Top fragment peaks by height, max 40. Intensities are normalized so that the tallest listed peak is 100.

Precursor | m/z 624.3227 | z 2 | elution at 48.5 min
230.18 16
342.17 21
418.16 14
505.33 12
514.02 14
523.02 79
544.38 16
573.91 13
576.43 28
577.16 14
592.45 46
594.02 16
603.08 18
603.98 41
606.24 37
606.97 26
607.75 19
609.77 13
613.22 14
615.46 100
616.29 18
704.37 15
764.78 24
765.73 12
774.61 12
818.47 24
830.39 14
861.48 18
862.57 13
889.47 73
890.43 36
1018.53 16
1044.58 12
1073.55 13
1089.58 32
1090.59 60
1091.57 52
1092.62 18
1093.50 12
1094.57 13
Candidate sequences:
- [+229.1629]-GMSAQGGAPSR (secure, 99%)
Modifications: a TMT 6/10/11-plex tag on the N-terminus; Molecular formula: C47[13C]4H87N16[15N]O17S; Calculated monoisotopic mass: 1246.6291 Da; Share of listed intensity explained: 37%; Bonds covered: 7 of 10; From protein: Neuron navigator 3 (NAV3, Q8IVL0); Taxon: Homo sapiens
Fragment ions: 615.46 precursor-H2O++, 889.47 b8, 890.43 b8 13C, 576.43 b4, 818.47 b7, 342.17 y3-NH3, 861.48 a8, 544.38 y6, 704.37 b5, 418.16 b2, 830.39 y9, 1073.55 b10, 505.33 b3

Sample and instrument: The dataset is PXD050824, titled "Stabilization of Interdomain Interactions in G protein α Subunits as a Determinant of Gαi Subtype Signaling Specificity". Taxon: Homo sapiens. On-bead tryptic digestion of proximity-labeled proteins, TMT 11-plex labeling, high-pH reversed-phase fractionation into eight fractions; nanoLC C18 50 cm, Orbitrap Fusion with multinotch SPS-MS3 quantitation. Protease for the digest: trypsin. Run on Orbitrap Fusion, fragmented with CID. Fragment tolerance: 0.5 m/z.